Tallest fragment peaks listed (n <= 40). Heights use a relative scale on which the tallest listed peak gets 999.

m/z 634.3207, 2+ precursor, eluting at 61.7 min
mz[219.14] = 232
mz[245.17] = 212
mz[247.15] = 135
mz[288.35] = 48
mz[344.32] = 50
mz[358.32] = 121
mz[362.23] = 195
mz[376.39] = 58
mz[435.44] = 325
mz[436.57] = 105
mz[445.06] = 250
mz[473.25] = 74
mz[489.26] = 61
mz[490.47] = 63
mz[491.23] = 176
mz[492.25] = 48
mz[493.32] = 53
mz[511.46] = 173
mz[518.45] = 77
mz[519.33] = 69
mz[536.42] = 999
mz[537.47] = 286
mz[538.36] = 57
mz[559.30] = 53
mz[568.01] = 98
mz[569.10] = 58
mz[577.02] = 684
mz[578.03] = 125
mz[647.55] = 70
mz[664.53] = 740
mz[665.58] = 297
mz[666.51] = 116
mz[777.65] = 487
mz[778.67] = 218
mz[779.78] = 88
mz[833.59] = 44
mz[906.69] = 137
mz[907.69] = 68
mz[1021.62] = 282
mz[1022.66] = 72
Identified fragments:
288.35	y2
435.44	y3
536.42	y4
664.53	y5
777.65	y6
906.69	y7
1021.62	y8
511.46	y8^2+
577.02	y9^2+
247.15	b2
362.23	b3
491.23	b4
833.59	b7
518.45	y4-H2O
647.55	y5-NH3
445.06	y7-H2O^2+
568.01	y9-H2O^2+
344.32	b3-H2O
473.25	b4-H2O
219.14	a2
436.57	y3 isotope
492.25	b4 isotope
537.47	y4 isotope
665.58	y5 isotope
778.67	y6 isotope
907.69	y7 isotope
1022.66	y8 isotope
Interpretation: DMDELKTFLR
Probability correct: 0.99
Modifications: none; Monoisotopic mass: 1266.6278 Da; Mass error: -0.8 ppm; Protein: Thioredoxin domain-containing protein 8 (TXNDC8, A0A8D0J108); Protein positions: 7-16; Organism: Sus scrofa; Precursor neutral mass: 1266.627 Da

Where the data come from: The sample is from Sus scrofa domesticus. Recorded for this sample: strain: Pietrain; material: epididymal spermatozoa; health: mature fertile; fraction: gel band 18; extract: SDS extraction, SDS-PAGE in-gel tryptic digest. Proteins were proteolysed with trypsin. MS instrument: LTQ Orbitrap Velos | fragmentation: CID. Fragment masses are of low resolution, good to about 0.5 m/z.